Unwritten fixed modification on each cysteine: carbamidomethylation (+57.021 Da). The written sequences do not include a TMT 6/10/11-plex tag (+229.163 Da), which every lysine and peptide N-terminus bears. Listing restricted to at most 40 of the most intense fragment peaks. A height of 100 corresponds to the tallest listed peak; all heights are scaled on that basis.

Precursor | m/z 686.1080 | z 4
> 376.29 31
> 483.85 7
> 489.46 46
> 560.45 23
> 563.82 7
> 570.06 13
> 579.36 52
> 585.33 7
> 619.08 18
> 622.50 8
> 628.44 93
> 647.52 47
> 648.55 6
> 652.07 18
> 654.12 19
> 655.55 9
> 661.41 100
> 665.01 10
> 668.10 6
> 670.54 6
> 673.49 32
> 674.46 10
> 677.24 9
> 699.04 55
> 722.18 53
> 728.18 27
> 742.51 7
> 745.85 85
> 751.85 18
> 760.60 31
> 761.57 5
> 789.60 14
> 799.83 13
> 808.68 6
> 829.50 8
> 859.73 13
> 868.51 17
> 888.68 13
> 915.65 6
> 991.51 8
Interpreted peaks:
- b14^3, 661.41
- b15^3, 699.04
- b12^3, 579.36
- y4, 647.52
- y2, 489.46
- y1, 376.29
- y5, 760.60
- b16^3, 728.18
- y3, 560.45
- b12^2, 868.51
- b18^3, 789.60
- y6, 859.73
- y13^2, 888.68
- b5, 829.50
- b14^2, 991.51
- b6^2, 483.85
- b7^2, 563.82
- b3-NH3, 585.33
- y5-H2O, 742.51
- y12^2, 808.68
- y4 isotope, 648.55
- y5 isotope, 761.57
Possible identities:
1) NEENLHCSQQEHFVLSALK (0.99)
Modifications: only the fixed ones; Elemental formula: C113[13C]8H191N31[15N]2O37S; Calculated monoisotopic mass: 2740.4008 Da; Intensity explained: 56%; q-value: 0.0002; From protein: N-acetyltransferase ESCO2 (ESCO2, Q56NI9); Residues: 43-61; Protein's organism: Homo sapiens; Measured neutral mass: 2740.403 Da; Order not shown by the fragments: N1-L5, S8-H12

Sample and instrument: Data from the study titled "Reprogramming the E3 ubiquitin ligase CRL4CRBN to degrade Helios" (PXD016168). Biological source: Homo sapiens. Recorded for this sample: run type: fraction series; strain: Jurkat; material: cells; health: T-cell acute lymphoblastic leukemia cell line; time: 4 hours; tmt channels: vehicle (DMSO) x3, ALV1 1 µM, ALV2 1 µM; fraction: 18. Digestion was done with trypsin. For these measurements the instrument was Orbitrap Fusion Lumos and fragmentation was done by CID. Low-resolution MS/MS; allow 0.5 m/z on fragment masses.